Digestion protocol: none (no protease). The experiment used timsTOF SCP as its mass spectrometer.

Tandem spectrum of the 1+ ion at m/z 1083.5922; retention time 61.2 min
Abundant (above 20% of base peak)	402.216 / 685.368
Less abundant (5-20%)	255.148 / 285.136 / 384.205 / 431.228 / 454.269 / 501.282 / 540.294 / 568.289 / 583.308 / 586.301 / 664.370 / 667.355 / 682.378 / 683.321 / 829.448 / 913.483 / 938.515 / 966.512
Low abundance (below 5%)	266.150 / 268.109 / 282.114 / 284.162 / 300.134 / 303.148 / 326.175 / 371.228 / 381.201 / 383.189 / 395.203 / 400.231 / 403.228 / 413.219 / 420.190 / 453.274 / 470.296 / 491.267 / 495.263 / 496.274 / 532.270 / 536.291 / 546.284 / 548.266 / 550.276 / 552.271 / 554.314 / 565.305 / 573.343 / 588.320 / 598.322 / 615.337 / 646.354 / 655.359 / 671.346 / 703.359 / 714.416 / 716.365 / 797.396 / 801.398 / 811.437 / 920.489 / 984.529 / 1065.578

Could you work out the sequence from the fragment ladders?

The uncharged mass of the precursor at m/z 1083.5922 (1+) is 1082.585 Da.

y-ion ladder, read starting at the C-terminus, from H2O plus a proton (19.018):
y2 255.148: +236.130 = a gap that could be H + V
y3 402.216: +147.068 = F
y4 501.282: +99.066 = V
y5 588.320: +87.038 = S
y6 685.368: +97.048 = P
y8 913.483: +228.115 = a gap that could be D + L/I, or E + V
MH+ - last y ion: 170.11 = a gap that could be A + V, or G + L/I

We read the b series from the N-terminus, starting from a proton (1.007):
b(n) 496.274: +495.267 = an unassigned stretch
b(n) 583.308: +87.034 = S
b(n) 682.378: +99.070 = V
b(n) 829.448: +147.070 = F
b(n) 966.512: +137.064 = H
End of the b ladder to MH+ - H2O: 99.07 = V

Together the steps give <gap 170.11><gap 228.115>PSVFHV, with each open stretch written as its mass.

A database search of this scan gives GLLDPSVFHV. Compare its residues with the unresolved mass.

- GL: calculated 170.106, observed 170.11
- LD: calculated 228.111, observed 228.115
The whole peptide comes to 1082.576 Da, against 1082.585 measured.

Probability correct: 0.99
Ions assigned: 255.148 -> y2, 402.216 -> y3, 501.282 -> y4, 588.320 -> y5, 685.368 -> y6, 913.483 -> y8, 496.274 -> b5, 583.308 -> b6, 682.378 -> b7, 829.448 -> b8, 966.512 -> b9, 384.205 -> y3-H2O, 667.355 -> y6-H2O, 565.305 -> b6-H2O, 664.370 -> b7-H2O, 811.437 -> b8-H2O, 938.515 -> a9, 1065.578 -> precursor-H2O, 266.150 -> int PSV-H2O, 284.162 -> int PSV, 285.136 -> int FH, 326.175 -> int LDP, 431.228 -> int PSVF, 568.289 -> int PSVFH